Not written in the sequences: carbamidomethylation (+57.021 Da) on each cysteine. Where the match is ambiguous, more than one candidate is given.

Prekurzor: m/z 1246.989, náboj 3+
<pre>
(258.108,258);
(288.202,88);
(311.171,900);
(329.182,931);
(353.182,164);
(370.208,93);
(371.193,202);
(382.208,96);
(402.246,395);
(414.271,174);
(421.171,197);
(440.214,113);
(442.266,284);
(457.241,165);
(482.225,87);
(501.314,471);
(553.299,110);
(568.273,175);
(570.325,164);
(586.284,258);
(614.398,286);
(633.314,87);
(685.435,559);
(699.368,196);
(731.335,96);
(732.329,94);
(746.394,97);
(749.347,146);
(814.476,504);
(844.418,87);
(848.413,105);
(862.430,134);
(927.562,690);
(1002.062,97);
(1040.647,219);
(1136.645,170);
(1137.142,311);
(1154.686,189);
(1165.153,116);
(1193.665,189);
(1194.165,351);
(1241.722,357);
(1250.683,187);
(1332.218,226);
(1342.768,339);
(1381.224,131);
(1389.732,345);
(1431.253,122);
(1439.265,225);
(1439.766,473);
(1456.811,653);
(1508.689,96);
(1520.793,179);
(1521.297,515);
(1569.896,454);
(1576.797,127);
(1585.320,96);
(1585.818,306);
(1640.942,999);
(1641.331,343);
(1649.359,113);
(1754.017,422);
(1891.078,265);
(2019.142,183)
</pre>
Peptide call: ISQIQEYVDYNGGPGVQHIALNTSNIIEAIVNLR
Estimated probability: 0.99
Formula: C165H264N46O53
Intensity explained: 89%
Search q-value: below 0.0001
From protein: 4-hydroxyphenylpyruvate dioxygenase (hpda, A0A8C4GVK9)
Observed mass: 3737.945 Da
Ions assigned:
y_15	1640.942
b_3	329.182
b_3-H2O	311.171
y_8	927.562
y_13	1456.811
y_6	685.435
y_28++ isotope	1521.297
y_7	814.476
y_27++ isotope	1439.766
y_4	501.314
y_14	1569.896
y_16	1754.017
y_3	402.246
y_11	1241.722
y_23++ isotope	1194.165
y_26++	1389.732
y_12	1342.768
y_21++ isotope	1137.142
y_29++ isotope	1585.818
y_5	614.398
b_4	442.266
y_17	1891.078
int(QE)	258.108
y_25++	1332.218
y_27++	1439.265
y_9	1040.647
int(IQE)	371.193
int(QEY)	421.171
b_6	699.368
y_10	1154.686
y_23++	1193.665
y_24++	1250.683
y_18	2019.142
y_28++	1520.793
a_4	414.271
y_21++	1136.645
int(SQIQ)	457.241
int(IQE-H2O)	353.182
b_5	570.325
b_7	862.430
y_26-NH3++	1381.224
y_29-NH3++	1576.797
y_22++	1165.153
y_30++	1649.359
b_5-NH3	553.299
int(PGVQ)	382.208
y_29++	1585.320
int(QIQ)	370.208
y_2	288.202
b_7-H2O	844.418

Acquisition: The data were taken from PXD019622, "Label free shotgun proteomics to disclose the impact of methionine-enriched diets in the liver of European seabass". The sample derives from Dicentrarchus labrax. The sample: material: liver; time: 85 days of feeding. Proteins were cut into peptides with trypsin. Mass spectrometer: Q Exactive.